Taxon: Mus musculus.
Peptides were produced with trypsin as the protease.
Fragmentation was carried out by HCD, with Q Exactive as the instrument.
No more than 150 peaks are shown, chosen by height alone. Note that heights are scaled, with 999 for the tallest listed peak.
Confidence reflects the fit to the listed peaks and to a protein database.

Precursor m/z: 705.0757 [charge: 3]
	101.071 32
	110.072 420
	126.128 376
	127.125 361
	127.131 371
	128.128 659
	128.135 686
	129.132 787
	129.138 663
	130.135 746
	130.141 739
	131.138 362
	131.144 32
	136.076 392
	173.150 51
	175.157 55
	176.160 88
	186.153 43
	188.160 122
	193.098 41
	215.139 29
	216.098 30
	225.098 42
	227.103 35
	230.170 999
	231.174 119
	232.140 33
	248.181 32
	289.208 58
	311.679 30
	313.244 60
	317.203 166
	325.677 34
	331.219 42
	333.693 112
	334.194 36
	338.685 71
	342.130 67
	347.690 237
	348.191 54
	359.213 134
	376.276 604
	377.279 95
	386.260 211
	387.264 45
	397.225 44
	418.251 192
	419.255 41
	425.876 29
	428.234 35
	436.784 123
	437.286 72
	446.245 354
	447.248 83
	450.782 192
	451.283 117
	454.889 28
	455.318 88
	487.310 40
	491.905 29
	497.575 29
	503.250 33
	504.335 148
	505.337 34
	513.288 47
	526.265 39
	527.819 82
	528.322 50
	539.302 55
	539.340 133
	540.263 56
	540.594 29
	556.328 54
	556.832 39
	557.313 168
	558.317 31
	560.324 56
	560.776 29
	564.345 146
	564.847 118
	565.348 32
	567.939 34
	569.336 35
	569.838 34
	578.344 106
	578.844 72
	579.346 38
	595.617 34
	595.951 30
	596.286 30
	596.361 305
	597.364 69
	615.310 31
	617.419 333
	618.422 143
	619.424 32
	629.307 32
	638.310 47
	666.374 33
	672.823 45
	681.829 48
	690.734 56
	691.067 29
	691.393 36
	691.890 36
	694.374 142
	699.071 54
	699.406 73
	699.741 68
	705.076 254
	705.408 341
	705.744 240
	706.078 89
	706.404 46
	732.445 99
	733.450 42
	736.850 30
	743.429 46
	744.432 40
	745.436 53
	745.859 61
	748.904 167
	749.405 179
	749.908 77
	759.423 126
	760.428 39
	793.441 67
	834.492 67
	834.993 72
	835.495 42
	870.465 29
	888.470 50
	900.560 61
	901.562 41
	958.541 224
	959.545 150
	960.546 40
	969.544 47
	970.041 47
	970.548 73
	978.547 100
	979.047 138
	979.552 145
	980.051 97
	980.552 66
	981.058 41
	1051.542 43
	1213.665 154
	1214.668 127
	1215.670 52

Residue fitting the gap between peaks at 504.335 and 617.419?
Difference 113.084, in line with leucine or isoleucine (L/I) (residue mass 113.084).

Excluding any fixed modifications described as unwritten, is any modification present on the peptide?
Yes, modified as follows: a TMT 6/10/11-plex tag on the N-terminus, a TMT 6/10/11-plex tag on K4 and a TMT 6/10/11-plex tag on K13.

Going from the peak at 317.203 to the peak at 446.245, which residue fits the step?
Between the peaks lies a gap of 129.042, matching glutamate (E), for which the residue mass is 129.043.

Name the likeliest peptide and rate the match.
{"(+229.16)-SEPK(+229.16)PGTPEDLQK(+229.16)": "very high, 99%"}

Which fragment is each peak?
cleaved tag = 230.170 | reporter ion = 129.132 | reporter ion = 130.135 | reporter ion = 130.141 | reporter ion = 128.135 | reporter ion = 129.138 | reporter ion = 128.128 | y1 = 376.276 | reporter ion = 126.128 | reporter ion = 127.131 | reporter ion = 131.138 | reporter ion = 127.125 | b2 = 446.245 | precursor+++ M+1 = 705.408 | y3 = 617.419 | precursor+++ = 705.076 | precursor+++ M+2 = 705.744 | y6 = 958.541 | b4++ = 450.782 | a2 = 418.251 | b10++ M+1 = 749.405 | b10++ = 748.904 | b1 = 317.203 | y9 = 1213.665 | y6 M+1 = 959.545 | y2 = 504.335 | y3 M+1 = 618.422 | y9 M+1 = 1214.668 | cleaved tag M+1 = 231.174 | b4++ M+1 = 451.283 | b7++ = 578.344 | y4 = 732.445 | y1 M+1 = 377.279 | precursor+++ M+3 = 706.078 | b2 M+1 = 447.248 | b6++ = 527.819 | b10++ M+2 = 749.908 | precursor-H2O+++ M+1 = 699.406 | y11++ M+1 = 834.993 | b7++ M+1 = 578.844 | precursor-H2O+++ M+2 = 699.741 | y11++ = 834.492 | internal PED = 342.130 | b4 = 900.560 | a1 = 289.208 | precursor-H2O+++ = 699.071 | y9 M+2 = 1215.670 | b6++ M+1 = 528.322 | y4 M+1 = 733.450 | y11++ M+2 = 835.495 | a2 M+1 = 419.255 | b4 M+1 = 901.562 | y6 M+2 = 960.546 | y2-NH3 = 487.310 | b7++ M+2 = 579.346 | b7-H2O++ = 569.336 | b2-H2O = 428.234 | y2 M+1 = 505.337 | b7-H2O++ M+1 = 569.838 | Imm-Q = 101.071 | y3 M+2 = 619.424 | reporter ion = 131.144

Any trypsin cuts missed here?
No missed sites.

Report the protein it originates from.
Protein CMSS1 (Cmss1, Q9CZT6), residues 82 to 94.